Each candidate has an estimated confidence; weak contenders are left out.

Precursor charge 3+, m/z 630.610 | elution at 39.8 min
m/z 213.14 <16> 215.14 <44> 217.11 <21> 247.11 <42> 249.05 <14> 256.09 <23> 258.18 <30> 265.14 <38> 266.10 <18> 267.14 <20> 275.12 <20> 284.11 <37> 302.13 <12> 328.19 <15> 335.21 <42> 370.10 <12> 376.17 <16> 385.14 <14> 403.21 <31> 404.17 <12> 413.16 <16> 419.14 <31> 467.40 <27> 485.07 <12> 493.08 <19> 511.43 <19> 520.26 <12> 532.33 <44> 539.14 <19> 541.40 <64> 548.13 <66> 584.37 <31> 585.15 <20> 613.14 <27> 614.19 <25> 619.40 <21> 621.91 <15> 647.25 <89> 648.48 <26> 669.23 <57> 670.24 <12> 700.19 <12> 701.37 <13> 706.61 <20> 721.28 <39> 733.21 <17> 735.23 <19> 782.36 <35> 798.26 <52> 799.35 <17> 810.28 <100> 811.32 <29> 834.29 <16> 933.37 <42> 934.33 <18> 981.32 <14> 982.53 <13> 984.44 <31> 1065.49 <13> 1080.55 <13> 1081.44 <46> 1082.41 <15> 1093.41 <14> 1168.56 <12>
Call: EYEGPFGEFTGHYSGGR, probability 90%
Modified residues: none; Molecular formula: C85H112N22O28; Theoretical neutral mass: 1888.8016 Da; Explained intensity: 12%; Backbone bonds with an ion: 8 of 16; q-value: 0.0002; Observed mass: 1888.808 Da
Assignments: a2 = 265.14, y11++ = 584.37, y13++ = 706.61, b2-H2O = 275.12, y5 = 539.14, y14++ = 735.23, y7 = 733.21, y8 = 834.29, y4 = 376.17, y9 = 981.32

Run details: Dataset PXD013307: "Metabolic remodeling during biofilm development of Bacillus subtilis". Biological source: Bacillus subtilis subsp. subtilis NCIB 3610 = ATCC 6051 = DSM 10. The sample: strain: NCIB 3610; material: pellicle biofilm cells; time: 28 h. The peptides result from digestion with trypsin. The data were collected using HCD fragmentation. Fragments were measured at unit resolution, so match them within 0.5 m/z.